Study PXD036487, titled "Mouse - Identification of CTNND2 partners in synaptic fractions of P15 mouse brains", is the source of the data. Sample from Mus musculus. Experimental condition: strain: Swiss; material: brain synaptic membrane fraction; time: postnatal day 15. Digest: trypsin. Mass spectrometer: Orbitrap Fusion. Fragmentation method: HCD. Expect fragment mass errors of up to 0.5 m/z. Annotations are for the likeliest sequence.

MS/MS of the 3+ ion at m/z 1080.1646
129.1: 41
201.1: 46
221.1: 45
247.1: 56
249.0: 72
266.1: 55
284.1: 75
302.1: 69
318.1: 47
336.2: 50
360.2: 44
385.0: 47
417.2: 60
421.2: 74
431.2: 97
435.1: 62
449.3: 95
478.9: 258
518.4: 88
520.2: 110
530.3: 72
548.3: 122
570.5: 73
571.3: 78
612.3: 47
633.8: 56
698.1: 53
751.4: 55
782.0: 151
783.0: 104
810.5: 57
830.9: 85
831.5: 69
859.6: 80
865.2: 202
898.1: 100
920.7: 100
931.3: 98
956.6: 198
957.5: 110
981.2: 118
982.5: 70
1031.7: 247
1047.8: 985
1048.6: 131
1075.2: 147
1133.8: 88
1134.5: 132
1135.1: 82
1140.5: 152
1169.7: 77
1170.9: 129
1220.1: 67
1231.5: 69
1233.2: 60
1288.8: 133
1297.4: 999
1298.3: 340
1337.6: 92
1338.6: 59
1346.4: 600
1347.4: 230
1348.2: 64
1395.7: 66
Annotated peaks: {"518.4": "y4", "956.6": "y8", "478.9": "y8++", "1140.5": "y10 +PS", "830.9": "y16++", "1297.4": "y24++", "1346.4": "y25++ +P", "1395.7": "y26++ +V", "201.1": "b2 +LS", "302.1": "b3 +T", "449.3": "b4 +F", "548.3": "b5 +V", "1031.7": "b29+++", "129.1": "y1-H2O", "633.8": "y12-H3PO4++", "1337.6": "y13-H3PO4", "698.1": "y14-H3PO4++", "1288.8": "y24-H2O++", "284.1": "b3-H2O", "431.2": "b4-H2O", "530.3": "b5-H2O", "782.0": "y16-H3PO4++ or y15++", "859.6": "y7 or y24-H2O+++", "898.1": "y25+++ or y26-H3PO4+++", "1047.8": "parent-H3PO4+++", "957.5": "y8 isotope", "1338.6": "y13-H3PO4 isotope"}
What it could be:
1. LSTFVPYQDRGGQEPAGAGS(ph)PSPPEDRNTK - 0.80